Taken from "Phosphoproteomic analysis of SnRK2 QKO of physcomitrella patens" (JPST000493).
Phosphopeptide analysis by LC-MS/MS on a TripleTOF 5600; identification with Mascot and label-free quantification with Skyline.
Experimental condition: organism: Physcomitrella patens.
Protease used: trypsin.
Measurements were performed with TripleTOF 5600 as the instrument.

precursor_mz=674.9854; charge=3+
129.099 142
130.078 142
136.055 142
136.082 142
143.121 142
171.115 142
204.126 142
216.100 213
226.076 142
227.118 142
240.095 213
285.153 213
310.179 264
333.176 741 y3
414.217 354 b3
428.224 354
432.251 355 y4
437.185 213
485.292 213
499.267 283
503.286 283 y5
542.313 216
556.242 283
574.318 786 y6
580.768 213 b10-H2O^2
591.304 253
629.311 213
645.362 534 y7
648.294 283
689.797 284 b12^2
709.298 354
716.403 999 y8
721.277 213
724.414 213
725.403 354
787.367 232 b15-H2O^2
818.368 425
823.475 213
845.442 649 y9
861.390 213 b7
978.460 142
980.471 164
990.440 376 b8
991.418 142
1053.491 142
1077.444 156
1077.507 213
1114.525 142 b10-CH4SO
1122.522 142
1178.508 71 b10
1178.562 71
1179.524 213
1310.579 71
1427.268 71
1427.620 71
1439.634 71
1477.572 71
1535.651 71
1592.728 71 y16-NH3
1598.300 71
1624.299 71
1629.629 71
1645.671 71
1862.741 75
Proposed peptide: IYHVM[+15.9949]SNESTEAAAAVADK
Match confidence: near certain
Also possible: none
PTMs: oxidation on M5
Formula: C85H135N23O32S
Calculated mass: 2021.9364 Da
Error: -1.0 ppm
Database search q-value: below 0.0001
Measured neutral mass: 2021.934 Da
Residues whose order the peaks leave open: I1-H3, V4-N7, S9-T10, A17-K19